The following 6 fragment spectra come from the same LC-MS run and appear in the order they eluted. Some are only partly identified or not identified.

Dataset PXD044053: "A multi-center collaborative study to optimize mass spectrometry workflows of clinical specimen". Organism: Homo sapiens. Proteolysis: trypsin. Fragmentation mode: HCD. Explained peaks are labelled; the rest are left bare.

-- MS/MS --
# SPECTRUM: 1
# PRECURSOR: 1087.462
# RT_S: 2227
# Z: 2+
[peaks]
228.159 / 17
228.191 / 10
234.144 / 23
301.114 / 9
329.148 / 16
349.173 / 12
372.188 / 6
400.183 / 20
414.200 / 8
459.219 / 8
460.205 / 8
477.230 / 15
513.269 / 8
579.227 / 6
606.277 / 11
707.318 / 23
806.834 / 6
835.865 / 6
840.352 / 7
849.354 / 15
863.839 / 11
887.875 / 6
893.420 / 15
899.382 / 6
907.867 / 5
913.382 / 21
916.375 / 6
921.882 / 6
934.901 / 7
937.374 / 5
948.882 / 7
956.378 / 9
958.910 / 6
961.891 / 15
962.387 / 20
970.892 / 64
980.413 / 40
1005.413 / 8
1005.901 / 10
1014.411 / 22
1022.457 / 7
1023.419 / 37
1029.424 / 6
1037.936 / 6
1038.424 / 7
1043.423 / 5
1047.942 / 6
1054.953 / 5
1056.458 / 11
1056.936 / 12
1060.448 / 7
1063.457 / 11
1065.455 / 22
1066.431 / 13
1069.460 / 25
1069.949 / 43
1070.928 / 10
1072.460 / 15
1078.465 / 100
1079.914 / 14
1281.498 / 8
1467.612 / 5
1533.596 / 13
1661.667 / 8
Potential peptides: no confident match

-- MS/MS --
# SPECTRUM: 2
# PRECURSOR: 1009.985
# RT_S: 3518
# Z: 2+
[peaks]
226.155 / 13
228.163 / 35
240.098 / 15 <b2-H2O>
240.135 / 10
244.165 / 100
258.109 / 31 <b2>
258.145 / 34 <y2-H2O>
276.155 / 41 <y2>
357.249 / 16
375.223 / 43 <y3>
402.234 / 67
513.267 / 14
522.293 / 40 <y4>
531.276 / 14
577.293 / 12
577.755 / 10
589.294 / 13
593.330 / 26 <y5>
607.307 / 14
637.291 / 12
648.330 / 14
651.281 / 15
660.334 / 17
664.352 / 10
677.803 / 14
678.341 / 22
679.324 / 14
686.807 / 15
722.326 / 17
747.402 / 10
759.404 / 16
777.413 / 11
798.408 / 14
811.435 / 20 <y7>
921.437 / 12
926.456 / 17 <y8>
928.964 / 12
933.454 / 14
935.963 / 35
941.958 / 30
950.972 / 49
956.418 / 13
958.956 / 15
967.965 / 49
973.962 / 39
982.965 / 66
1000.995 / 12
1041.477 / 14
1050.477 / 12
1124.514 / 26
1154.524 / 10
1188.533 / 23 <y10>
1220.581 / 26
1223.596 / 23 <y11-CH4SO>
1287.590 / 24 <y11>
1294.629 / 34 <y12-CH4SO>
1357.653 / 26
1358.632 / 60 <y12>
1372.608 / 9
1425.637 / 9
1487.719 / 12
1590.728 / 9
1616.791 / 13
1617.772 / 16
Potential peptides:
#1 EQLK(hex)AVM(ox)DDFAAFVEK, probable
Backbone bonds with an ion: 10 of 15
Source protein: Albumin (ALB, P02768)
Protein positions: 566-581

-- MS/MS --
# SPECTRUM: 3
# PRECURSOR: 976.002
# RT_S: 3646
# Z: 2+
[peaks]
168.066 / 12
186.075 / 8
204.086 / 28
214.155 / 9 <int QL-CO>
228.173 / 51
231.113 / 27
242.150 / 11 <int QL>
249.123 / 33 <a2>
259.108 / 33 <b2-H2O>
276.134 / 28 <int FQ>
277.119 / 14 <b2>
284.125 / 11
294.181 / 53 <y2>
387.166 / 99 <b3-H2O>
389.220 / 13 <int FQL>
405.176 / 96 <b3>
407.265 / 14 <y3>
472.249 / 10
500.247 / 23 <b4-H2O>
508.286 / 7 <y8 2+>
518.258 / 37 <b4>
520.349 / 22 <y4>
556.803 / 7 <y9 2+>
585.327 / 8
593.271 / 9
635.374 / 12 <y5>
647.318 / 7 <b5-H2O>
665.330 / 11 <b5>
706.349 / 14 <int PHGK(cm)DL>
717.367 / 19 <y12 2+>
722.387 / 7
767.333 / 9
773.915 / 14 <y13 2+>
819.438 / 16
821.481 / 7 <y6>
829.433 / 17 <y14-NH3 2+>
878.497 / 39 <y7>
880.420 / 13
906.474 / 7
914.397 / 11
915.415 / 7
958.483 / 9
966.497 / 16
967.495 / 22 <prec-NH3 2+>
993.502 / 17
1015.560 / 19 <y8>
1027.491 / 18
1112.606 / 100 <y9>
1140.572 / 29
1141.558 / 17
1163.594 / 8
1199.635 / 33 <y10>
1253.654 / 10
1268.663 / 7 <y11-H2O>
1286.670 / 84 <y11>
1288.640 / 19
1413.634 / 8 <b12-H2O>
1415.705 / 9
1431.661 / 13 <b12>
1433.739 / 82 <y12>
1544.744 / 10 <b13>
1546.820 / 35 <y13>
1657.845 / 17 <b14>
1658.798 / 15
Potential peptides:
#1 EFQLFSSPHGK(cm)DLLFK, likely

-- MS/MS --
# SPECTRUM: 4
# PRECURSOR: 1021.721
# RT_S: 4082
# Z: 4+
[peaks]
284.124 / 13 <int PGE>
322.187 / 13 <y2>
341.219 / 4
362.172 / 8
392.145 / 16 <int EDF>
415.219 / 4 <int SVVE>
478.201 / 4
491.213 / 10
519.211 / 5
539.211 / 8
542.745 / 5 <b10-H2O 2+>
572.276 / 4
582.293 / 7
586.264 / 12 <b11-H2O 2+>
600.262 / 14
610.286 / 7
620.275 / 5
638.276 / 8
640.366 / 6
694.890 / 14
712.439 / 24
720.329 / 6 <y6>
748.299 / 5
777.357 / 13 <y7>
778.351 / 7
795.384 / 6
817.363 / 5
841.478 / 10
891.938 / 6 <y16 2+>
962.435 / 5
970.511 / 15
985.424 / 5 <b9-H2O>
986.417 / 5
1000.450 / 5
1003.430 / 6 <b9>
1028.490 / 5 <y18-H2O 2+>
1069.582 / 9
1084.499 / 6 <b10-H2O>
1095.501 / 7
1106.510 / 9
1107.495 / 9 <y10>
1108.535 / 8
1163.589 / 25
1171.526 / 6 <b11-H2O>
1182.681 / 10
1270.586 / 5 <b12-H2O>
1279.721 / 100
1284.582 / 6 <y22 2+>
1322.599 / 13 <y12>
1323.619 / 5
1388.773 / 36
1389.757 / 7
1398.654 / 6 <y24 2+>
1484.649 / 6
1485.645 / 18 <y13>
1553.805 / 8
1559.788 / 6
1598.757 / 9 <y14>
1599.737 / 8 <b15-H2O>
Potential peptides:
#1 SPHWGSTYSVSVVETDYDQYALLYSQGSK(cm)GPGEDFR, possible

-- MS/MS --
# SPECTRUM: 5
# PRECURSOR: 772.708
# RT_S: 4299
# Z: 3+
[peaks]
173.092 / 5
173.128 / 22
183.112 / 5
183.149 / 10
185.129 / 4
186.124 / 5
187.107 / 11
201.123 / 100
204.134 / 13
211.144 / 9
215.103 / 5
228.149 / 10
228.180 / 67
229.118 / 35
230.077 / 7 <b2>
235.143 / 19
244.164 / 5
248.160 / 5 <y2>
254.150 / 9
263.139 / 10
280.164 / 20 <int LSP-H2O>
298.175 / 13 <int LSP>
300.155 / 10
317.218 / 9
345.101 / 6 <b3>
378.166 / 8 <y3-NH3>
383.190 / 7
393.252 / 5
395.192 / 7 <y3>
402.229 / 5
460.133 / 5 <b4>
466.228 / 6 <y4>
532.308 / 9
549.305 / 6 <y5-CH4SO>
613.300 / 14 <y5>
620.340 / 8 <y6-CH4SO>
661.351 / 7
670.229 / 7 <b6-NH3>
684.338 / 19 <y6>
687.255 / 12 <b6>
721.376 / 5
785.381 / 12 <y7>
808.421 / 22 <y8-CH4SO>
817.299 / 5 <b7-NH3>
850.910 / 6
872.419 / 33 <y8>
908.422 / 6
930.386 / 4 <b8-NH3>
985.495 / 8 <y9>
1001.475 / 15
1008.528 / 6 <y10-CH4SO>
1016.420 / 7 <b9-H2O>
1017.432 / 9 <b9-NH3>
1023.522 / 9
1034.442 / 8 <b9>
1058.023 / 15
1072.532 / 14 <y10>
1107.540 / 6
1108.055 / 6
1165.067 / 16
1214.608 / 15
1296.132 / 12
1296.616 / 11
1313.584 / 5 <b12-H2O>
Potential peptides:
#1 NDN(deam)DNIFLSPLSISTAFAM(ox)TK, probable
Backbone bonds with an ion: 14 of 20
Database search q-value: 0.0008
Source protein: Antithrombin-III (SERPINC1, P01008)
Protein positions: 103-123

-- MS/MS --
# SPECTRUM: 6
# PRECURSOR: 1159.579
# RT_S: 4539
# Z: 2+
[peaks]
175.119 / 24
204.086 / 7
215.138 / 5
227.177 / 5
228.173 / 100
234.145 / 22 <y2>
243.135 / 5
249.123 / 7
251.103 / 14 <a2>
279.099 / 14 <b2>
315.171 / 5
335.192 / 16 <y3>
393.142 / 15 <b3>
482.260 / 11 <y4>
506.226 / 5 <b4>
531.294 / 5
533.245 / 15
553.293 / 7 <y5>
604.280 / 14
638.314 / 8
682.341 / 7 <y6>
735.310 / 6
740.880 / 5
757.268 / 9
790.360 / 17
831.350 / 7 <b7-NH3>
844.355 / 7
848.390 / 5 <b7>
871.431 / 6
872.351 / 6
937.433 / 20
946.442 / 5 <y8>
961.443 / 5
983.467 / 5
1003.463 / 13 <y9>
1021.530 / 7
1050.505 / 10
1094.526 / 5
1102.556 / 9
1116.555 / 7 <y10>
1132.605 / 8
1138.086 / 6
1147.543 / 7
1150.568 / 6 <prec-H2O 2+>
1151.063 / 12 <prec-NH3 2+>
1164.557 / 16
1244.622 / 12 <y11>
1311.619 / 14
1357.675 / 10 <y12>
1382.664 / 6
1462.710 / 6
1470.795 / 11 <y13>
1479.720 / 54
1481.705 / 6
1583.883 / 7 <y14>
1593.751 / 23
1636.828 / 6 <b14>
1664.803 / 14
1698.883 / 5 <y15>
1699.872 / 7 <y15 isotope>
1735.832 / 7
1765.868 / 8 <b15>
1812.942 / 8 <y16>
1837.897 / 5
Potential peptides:
#1 DYNLNDILLQLGIEEAFTSK with a sodium ion in place of a proton (+21.982 Da); the site is not settled, probable
Source protein: Alpha-1-antichymotrypsin (SERPINA3, P01011)
Protein positions: 321-340